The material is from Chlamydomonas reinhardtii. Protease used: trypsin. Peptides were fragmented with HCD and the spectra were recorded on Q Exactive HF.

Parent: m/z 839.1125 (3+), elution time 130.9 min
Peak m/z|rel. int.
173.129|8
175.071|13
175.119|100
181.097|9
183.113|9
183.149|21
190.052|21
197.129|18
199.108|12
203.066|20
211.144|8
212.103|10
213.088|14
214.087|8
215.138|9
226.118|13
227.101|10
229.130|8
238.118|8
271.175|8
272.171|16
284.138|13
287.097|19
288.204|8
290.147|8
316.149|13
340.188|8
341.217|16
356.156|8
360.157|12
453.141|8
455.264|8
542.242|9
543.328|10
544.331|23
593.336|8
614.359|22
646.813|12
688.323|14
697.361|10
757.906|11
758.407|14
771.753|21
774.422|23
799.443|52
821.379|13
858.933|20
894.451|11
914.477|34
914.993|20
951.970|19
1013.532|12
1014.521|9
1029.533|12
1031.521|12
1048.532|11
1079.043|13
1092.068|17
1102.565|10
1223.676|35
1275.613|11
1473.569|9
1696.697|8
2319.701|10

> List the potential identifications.
SDLSERPGFFRPIVDANPTGIAR, 99%

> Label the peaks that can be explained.
a2 at 175.071, y1 at 175.119, int. PT-H2O at 181.097, int. PI-CO at 183.149, int. PT at 199.108, b2 at 203.066, int. PI at 211.144, int. NP at 212.103, y2-NH3 at 229.130, b3 at 316.149, y6 at 614.359, b11++ at 646.813, b6 at 688.323, y21+++ at 771.753, y8 at 799.443, b15++ at 858.933, b16++ at 894.451, y9 at 914.477, y10 at 1013.532, b20++ at 1079.043, y20-NH3++ at 1092.068, y12 at 1223.676, b11-NH3 at 1275.613